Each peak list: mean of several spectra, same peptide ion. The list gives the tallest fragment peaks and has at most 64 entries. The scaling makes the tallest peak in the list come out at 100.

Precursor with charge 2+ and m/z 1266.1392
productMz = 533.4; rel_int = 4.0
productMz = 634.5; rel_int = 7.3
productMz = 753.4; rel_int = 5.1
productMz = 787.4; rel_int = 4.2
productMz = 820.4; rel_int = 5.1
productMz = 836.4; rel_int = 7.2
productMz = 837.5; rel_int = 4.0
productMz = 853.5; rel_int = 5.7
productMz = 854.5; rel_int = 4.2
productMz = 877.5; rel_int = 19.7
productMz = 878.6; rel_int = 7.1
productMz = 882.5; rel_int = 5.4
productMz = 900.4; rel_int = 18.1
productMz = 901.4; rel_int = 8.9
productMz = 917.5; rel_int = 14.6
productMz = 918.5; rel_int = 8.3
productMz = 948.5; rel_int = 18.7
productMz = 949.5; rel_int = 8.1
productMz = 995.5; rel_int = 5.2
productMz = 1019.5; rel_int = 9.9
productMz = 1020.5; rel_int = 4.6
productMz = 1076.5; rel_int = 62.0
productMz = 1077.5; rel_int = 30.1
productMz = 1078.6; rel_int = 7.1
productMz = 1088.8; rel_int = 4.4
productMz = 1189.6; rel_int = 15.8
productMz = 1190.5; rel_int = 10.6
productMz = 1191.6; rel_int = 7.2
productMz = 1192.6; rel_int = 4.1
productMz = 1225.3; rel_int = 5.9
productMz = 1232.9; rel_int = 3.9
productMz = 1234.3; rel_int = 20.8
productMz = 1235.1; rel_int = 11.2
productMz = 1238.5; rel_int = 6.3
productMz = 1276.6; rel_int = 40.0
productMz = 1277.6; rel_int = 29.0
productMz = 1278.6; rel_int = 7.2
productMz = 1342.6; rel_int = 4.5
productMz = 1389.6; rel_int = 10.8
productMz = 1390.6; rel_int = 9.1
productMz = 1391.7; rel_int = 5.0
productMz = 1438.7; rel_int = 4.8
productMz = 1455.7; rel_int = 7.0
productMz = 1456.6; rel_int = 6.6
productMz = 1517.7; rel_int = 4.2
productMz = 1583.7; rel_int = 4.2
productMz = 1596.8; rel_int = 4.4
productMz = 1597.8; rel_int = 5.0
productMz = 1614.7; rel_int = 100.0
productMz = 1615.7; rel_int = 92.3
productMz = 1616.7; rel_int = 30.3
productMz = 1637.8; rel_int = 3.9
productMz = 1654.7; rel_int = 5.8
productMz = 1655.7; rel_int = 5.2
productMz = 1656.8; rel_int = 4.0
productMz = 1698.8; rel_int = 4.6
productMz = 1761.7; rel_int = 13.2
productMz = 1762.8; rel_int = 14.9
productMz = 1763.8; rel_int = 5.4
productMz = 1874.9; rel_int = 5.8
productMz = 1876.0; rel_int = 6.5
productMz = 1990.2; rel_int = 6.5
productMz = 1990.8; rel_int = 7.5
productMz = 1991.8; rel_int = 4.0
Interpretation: GAINWDLM[+15.9949]PQISIGAAGWTTLGSR
Reliability: 0.99
Also possible: n/a
Chemical formula: C112H175N31O34S
Theoretical neutral mass: 2530.2638 Da
Bonds covered: 16 of 23
Protein's organism: Escherichia coli
Stretches of unproven order: G1-N4, T20-R24
Interpreted peaks: y(16) at 1614.7; y(16)+i at 1615.7; y(11) at 1076.5; y(13) at 1276.6; y(11)+i at 1077.5; y(13)+i at 1277.6; y(8) at 877.5; y(9) at 948.5; b(8)-NH3 at 900.4; y(12) at 1189.6; y(17)+i at 1762.8; b(8) at 917.5; y(17) at 1761.7; y(14) at 1389.6; y(12)+i at 1190.5; y(10) at 1019.5; y(14)+i at 1390.6; b(8)-NH3+i at 901.4; b(8)+i at 918.5; y(9)+i at 949.5; y(6) at 634.5; y(8)+i at 878.6; b(13) at 1455.7; b(13)+i at 1456.6; y(18)+i at 1876.0; b(11)-NH3 at 1238.5; y(18) at 1874.9; b(16) at 1654.7; y(19)^2 at 995.5; b(16)+i at 1655.7; y(7) at 820.4; b(7)-NH3 at 753.4; y(16)-NH3 at 1597.8; b(13)-NH3 at 1438.7; y(10)+i at 1020.5; b(12) at 1342.6; y(16)-H2O at 1596.8; y(20)^2 at 1088.8; b(15) at 1583.7; y(15) at 1517.7; y(5) at 533.4; b(16)-NH3 at 1637.8

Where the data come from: The sample was sourced from Escherichia coli. Fragmentation = CID. Fragments were measured at unit resolution, so match them within 0.5 m/z.